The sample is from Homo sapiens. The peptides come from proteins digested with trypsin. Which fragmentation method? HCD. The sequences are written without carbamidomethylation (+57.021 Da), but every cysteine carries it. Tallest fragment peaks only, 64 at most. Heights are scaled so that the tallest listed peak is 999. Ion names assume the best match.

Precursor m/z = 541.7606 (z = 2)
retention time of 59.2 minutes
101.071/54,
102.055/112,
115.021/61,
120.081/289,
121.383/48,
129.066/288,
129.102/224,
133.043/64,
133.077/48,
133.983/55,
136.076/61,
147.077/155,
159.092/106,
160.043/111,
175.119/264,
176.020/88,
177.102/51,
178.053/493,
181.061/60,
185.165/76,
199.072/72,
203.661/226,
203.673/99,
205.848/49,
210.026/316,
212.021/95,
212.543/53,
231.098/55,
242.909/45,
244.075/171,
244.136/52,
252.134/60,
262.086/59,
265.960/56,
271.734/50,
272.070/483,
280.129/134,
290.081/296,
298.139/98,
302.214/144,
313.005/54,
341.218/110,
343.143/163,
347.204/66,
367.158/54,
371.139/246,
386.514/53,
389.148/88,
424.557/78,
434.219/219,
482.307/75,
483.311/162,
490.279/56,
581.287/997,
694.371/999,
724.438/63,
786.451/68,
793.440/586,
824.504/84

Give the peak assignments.
175.119: y1 | 434.219: y3 | 581.287: y4 | 694.371: y5 | 793.440: y6 | 290.081: b2 | 389.148: b3 | 272.070: b2-H2O | 371.139: b3-H2O | 102.055: a1 | 262.086: a2 | 120.081: imm. F | 133.043: imm. C(cam)

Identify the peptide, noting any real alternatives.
{"ECVIFCVR": "99%"}

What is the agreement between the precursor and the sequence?
Theory gives m/z 541.7597; the error is then +1.6 ppm.

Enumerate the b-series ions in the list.
b2 and b3.

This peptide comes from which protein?
Paladin (PALD1, Q9ULE6), residues 157 to 164.

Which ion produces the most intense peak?
m/z 694.371 is labelled y5, which refers to the last 5 residues (IFCVR), charge 1+.